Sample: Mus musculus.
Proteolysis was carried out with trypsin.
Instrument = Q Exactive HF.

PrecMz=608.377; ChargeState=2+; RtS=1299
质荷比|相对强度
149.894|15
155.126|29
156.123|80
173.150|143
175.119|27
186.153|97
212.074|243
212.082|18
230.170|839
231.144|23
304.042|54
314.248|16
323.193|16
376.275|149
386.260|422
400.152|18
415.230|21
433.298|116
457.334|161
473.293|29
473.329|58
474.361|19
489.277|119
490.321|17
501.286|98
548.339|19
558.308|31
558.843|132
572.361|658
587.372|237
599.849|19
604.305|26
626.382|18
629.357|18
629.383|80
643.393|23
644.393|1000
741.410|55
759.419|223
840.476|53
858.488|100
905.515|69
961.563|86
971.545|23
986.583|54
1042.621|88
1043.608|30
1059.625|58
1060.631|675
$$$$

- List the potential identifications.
  VK[+229.1629]DGPGGK[+229.1629] 99%

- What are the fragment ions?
  - 230.170: intact tag
- 376.275: y1
- 433.298: y2
- 457.334: b2
- 473.293: y3-NH3
- 490.321: y3
- 558.843: y7^2
- 572.361: b3
- 587.372: y4
- 629.383: b4
- 644.393: y5
- 741.410: y6-H2O
- 759.419: y6
- 840.476: b7

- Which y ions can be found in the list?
  y1, y2, y3, y4, y5, y6 and y7.

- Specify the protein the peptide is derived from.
  Sterol carrier protein 2 (Scp2, P32020), residues 463 to 470.